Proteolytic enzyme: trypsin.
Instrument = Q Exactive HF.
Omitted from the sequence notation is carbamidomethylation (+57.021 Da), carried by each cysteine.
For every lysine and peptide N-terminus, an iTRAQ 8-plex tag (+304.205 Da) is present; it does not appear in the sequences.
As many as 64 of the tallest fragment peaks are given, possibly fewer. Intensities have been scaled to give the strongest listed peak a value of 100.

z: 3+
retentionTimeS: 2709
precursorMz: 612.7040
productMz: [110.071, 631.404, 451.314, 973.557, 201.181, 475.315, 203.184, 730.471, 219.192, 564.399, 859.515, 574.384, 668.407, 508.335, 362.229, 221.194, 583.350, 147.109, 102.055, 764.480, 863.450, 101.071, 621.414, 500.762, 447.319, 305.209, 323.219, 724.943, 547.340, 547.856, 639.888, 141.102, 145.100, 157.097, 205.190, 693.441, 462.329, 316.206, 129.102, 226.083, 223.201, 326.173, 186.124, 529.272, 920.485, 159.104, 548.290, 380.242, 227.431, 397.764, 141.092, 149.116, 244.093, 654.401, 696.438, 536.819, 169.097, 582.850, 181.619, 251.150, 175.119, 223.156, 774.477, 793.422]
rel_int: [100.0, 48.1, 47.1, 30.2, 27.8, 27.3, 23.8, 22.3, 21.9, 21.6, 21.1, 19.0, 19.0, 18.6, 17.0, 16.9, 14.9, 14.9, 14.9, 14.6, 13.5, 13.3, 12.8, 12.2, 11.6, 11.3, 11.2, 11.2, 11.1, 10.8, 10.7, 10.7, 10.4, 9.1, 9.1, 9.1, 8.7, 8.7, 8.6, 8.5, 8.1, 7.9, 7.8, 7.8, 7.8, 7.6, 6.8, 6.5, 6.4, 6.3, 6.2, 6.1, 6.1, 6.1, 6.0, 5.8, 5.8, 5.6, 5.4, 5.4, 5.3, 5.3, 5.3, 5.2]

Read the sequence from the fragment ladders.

The neutral mass of the precursor (m/z 612.7040, 3+) is 1835.090 Da.

Reading from the C-terminal end, the y series starts at water plus a proton (19.018):
y1 451.314: +432.296 = K(+304.21)
y2 564.399: +113.085 = L/I
y3 693.441: +129.042 = E
y4 764.480: +71.039 = A
Gap between the last y ion and the whole peptide (MH+): 1071.62 = a stretch of undetermined residues

b-ion series, N-terminus onward, starting at 1.007 (a proton):
b1 362.229: +361.222 = G with the terminal +304.21
b2 475.315: +113.086 = L/I
b3 574.384: +99.069 = V
b4 631.404: +57.020 = G
b5 730.471: +99.067 = V
b6 859.515: +129.044 = E
b7 973.557: +114.042 = N

From b 973.557, y 764.480 and the neutral mass: 99.07 = V

The matching peptide is GIVGVENVAELK; 1835.098 Da is its calculated mass. Caveat: nothing in these steps tells L from I.

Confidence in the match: 0.99
Interpreted peaks: imm E (102.055), whole tag (305.209), b(1) (362.229), a(2) (447.319), y(1) (451.314), b(2) (475.315), y(2) (564.399), b(3) (574.384), b(4) (631.404), y(3) (693.441), b(5) (730.471), y(4) (764.480), b(6) (859.515), b(7) (973.557)